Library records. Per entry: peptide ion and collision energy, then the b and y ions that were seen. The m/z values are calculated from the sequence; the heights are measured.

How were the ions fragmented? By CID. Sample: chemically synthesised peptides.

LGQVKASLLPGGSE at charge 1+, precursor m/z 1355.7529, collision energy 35
398.24 | 0.81 b4
446.19 | 2.11 y5
526.33 | 2.87 b5
559.27 | 0.71 y6
597.37 | 6.26 b6
684.40 | 2.83 b7
759.39 | 0.29 y8
797.49 | 13.56 b8
830.43 | 1.01 y9
910.57 | 100.00 b9
958.52 | 5.23 y10
1007.62 | 2.85 b10
1057.59 | 1.95 y11
1064.65 | 3.09 b11
1121.67 | 4.83 b12
1185.65 | 1.71 y12
1208.70 | 7.29 b13
1242.67 | 0.61 y13

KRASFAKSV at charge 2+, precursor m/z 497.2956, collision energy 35
205.12 | 6.73 y2
222.14 | 0.43 b4++
276.16 | 0.48 y5++
285.20 | 1.73 b2
295.67 | 0.53 b5++
331.19 | 1.71 b6++
333.21 | 3.84 y3
355.20 | 1.67 y7++
356.24 | 2.13 b3
395.24 | 100.00 b7++
404.25 | 2.81 y4
433.25 | 5.89 y8++
438.76 | 64.36 b8++
443.27 | 2.56 b4
551.32 | 1.10 y5
590.34 | 4.25 b5
638.35 | 1.06 y6
661.38 | 24.54 b6
709.39 | 2.00 y7
789.47 | 16.97 b7
865.49 | 1.45 y8
876.51 | 2.31 b8

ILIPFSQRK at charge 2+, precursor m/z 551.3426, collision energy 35
227.18 | 25.59 b2
259.66 | 0.10 y4++
303.21 | 0.86 y2
333.19 | 1.19 y5++
340.26 | 5.61 b3
381.72 | 34.33 y6++
431.27 | 0.97 y3
437.31 | 0.98 b4
438.26 | 37.50 y7++
478.29 | 1.45 b8++
494.80 | 5.44 y8++
518.30 | 7.39 y4
584.38 | 0.58 b5
665.37 | 3.78 y5
671.41 | 0.35 b6
762.43 | 100.00 y6
799.47 | 0.43 b7
875.51 | 7.70 y7
955.57 | 2.68 b8
988.59 | 0.31 y8

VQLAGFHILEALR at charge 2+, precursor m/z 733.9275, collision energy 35
228.13 | 18.05 b2
288.20 | 3.47 y2
341.22 | 21.45 b3
359.24 | 21.51 y3
377.21 | 0.54 b7++
412.26 | 5.51 b4
426.26 | 7.79 y7++
433.75 | 0.41 b8++
469.28 | 2.58 b5
488.28 | 24.04 y4
528.30 | 6.49 y9++
554.81 | 1.23 b10++
563.82 | 21.95 y10++
590.33 | 0.75 b11++
601.37 | 52.83 y5
616.35 | 7.98 b6
684.39 | 7.40 y12++
714.45 | 40.09 y6
753.40 | 16.91 b7
851.51 | 87.79 y7
866.49 | 25.24 b8
979.57 | 15.44 b9
998.58 | 31.08 y8
1055.60 | 100.00 y9
1108.61 | 20.94 b10
1126.64 | 73.83 y10
1179.65 | 6.59 b11
1239.72 | 62.79 y11
1292.74 | 10.29 b12
1367.78 | 0.26 y12

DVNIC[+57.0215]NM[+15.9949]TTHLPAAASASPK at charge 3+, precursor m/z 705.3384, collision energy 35
215.10 | 1.89 b2
244.17 | 0.56 y2
245.14 | 0.08 y5++
280.66 | 0.04 y6++
316.17 | 0.13 y7++
329.15 | 13.67 b3
331.20 | 0.83 y3
400.22 | 4.79 y9++
402.23 | 0.93 y4
442.23 | 10.07 b4
456.76 | 0.43 y10++
489.27 | 1.59 y5
525.29 | 2.55 y11++
560.30 | 2.30 y6
575.81 | 2.27 y12++
601.75 | 7.29 b10++
602.26 | 7.29 b5
626.34 | 4.44 y13++
631.34 | 2.94 y7
658.29 | 7.92 b11++
699.86 | 0.28 y14++
716.30 | 0.23 b6
756.88 | 18.03 y15++
799.43 | 16.67 y9
813.37 | 1.88 b15++
836.89 | 100.00 y16++
856.89 | 1.20 b16++
863.34 | 1.18 b7
892.41 | 1.61 b17++
912.51 | 0.66 y10
935.92 | 1.26 b18++
964.39 | 0.69 b8
984.45 | 0.84 b19++
1049.57 | 0.39 y11
1065.43 | 0.54 b9
1150.62 | 0.13 y12
1202.49 | 0.39 b10
1251.67 | 0.14 y13
1315.58 | 1.08 b11

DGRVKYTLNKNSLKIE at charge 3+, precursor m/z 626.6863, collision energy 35
195.12 | 0.24 y3++
214.62 | 0.14 b4++
261.14 | 14.32 y2
278.66 | 0.27 b5++
295.18 | 0.86 y5++
329.16 | 3.24 b3
352.20 | 0.22 y6++
360.20 | 2.18 b6++
389.24 | 5.45 y3
410.72 | 1.95 b7++
416.25 | 3.68 y7++
428.23 | 2.16 b4
467.26 | 5.92 b8++
473.27 | 4.77 y8++
502.32 | 10.93 y4
524.28 | 2.18 b9++
529.81 | 5.94 y9++
556.32 | 12.15 b5
580.34 | 5.49 y10++
588.33 | 51.57 b10++
645.35 | 5.15 b11++
661.87 | 2.33 y11++
688.87 | 10.46 b12++
703.40 | 18.94 y6
719.38 | 6.49 b6
725.92 | 1.39 y12++
745.41 | 50.84 b13++
775.45 | 3.75 y13++
809.46 | 100.00 b14++
820.43 | 3.43 b7
831.49 | 10.55 y7
853.50 | 0.71 y14++
866.00 | 42.29 b15++
933.52 | 5.38 b8
945.54 | 8.05 y8
1047.56 | 2.59 b9
1058.62 | 1.68 y9
1159.67 | 0.52 y10
1175.65 | 1.17 b10
1289.70 | 0.14 b11

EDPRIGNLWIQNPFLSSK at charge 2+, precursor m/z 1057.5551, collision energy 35
321.18 | 0.17 y3
342.13 | 0.18 b3
434.26 | 0.09 y4
498.23 | 0.07 b4
517.29 | 0.05 y9++
541.27 | 0.08 b9++
581.33 | 0.18 y5
610.33 | 0.03 y10++
611.31 | 0.16 b5
661.85 | 0.24 b11++
668.34 | 0.14 b6
678.38 | 0.95 y6
718.87 | 0.21 b12++
752.40 | 0.28 y13++
767.39 | 0.18 b13++
782.38 | 0.16 b7
792.43 | 0.61 y7
840.93 | 0.19 b14++
895.46 | 0.36 b8
897.47 | 0.22 b15++
920.48 | 0.56 y8
935.52 | 100.00 y16++
940.99 | 0.66 b16++
984.50 | 0.81 b17++
993.03 | 1.57 y17++
1033.57 | 1.14 y9
1081.54 | 0.30 b9
1194.63 | 0.34 b10
1219.65 | 0.50 y10
1322.69 | 0.48 b11
1332.73 | 0.19 y11
1436.73 | 0.66 b12
1446.77 | 0.13 y12
1503.80 | 0.28 y13
1533.78 | 0.05 b13
1616.88 | 0.31 y14
1680.85 | 0.24 b14
1793.93 | 0.26 b15
1880.97 | 0.07 b16
1968.00 | 0.06 b17

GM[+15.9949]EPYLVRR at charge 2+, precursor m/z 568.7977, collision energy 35
175.12 | 4.87 y1
205.06 | 2.09 b2
272.19 | 0.66 y4++
331.22 | 1.29 y2
334.11 | 2.60 b3
353.72 | 0.63 y5++
402.25 | 100.00 y6++
430.29 | 2.26 y3
431.16 | 0.38 b4
466.77 | 6.12 y7++
481.74 | 2.01 b8++
540.29 | 5.19 y8++
543.37 | 3.09 y4
594.22 | 0.93 b5
706.44 | 0.75 y5
707.31 | 2.11 b6
803.49 | 4.16 y6
806.38 | 1.85 b7
932.53 | 0.66 y7
962.48 | 11.94 b8

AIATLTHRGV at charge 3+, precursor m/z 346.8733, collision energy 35
175.11 | 0.01 y2
185.13 | 8.63 b2
234.64 | 0.19 y4++
256.17 | 0.39 b3
285.16 | 0.20 y5++
331.21 | 0.16 y3
341.70 | 0.02 y6++
354.71 | 0.01 b7++
357.21 | 0.03 b4
392.23 | 2.50 y7++
427.75 | 100.00 y8++
432.76 | 0.02 b8++
461.27 | 0.02 b9++
468.27 | 0.24 y4
470.30 | 0.09 b5
484.29 | 1.73 y9++
569.32 | 0.24 y5
571.34 | 0.02 b6
682.40 | 0.09 y6

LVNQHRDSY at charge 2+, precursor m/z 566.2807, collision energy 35
182.08 | 1.60 y1
213.16 | 10.28 b2
269.11 | 3.36 y2
327.20 | 5.29 b3
339.15 | 3.03 y5++
374.71 | 2.12 b6++
384.14 | 0.91 y3
403.18 | 1.17 y6++
432.23 | 23.52 b7++
455.26 | 4.58 b4
460.20 | 100.00 y7++
475.74 | 42.04 b8++
509.74 | 28.10 y8++
540.24 | 30.76 y4
592.32 | 8.36 b5
677.30 | 44.80 y5
748.42 | 6.60 b6
805.36 | 14.90 y6
863.45 | 4.37 b7
919.40 | 45.07 y7
950.48 | 0.60 b8
1018.47 | 0.88 y8